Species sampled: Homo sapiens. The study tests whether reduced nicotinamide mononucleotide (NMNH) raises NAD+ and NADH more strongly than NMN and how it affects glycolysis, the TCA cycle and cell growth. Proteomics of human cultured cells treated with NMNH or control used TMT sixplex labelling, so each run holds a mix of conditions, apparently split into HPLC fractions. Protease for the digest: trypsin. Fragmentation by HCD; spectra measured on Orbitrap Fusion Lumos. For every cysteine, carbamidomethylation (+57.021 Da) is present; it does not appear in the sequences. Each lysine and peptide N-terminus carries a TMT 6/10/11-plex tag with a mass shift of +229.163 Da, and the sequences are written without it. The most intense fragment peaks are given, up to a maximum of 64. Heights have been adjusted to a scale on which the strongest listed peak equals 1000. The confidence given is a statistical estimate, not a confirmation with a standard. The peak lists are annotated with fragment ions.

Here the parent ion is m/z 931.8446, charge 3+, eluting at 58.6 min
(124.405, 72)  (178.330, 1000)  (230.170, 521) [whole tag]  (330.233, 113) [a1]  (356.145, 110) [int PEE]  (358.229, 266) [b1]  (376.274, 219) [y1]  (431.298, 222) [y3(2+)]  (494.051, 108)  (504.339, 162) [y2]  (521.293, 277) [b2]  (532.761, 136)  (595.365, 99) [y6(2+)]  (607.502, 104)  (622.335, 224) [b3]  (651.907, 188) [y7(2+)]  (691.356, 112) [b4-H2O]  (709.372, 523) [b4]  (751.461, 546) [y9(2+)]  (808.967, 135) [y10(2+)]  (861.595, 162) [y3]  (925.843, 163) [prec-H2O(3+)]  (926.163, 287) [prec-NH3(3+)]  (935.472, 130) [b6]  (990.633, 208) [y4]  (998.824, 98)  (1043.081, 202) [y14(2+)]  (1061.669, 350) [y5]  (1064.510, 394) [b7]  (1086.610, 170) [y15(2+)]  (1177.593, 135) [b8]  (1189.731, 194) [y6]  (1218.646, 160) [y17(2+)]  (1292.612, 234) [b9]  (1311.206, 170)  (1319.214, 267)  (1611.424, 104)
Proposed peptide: QYTSPEEIDAQLQAEKQK, probability 0.99
Molecular formula: C114[13C]12H204N27[15N]3O40
Monoisotopic mass: 2792.5165 Da
Precursor mass error: -1.6 ppm
Share of listed intensity explained: 76%
Protein: 28 kDa heat- and acid-stable phosphoprotein (PDAP1, Q13442)
Protein positions: 16-33
Protein's organism: Homo sapiens
Measured neutral mass: 2792.512 Da
Order not fixed by the main ion series: P5-E6, A10-Q11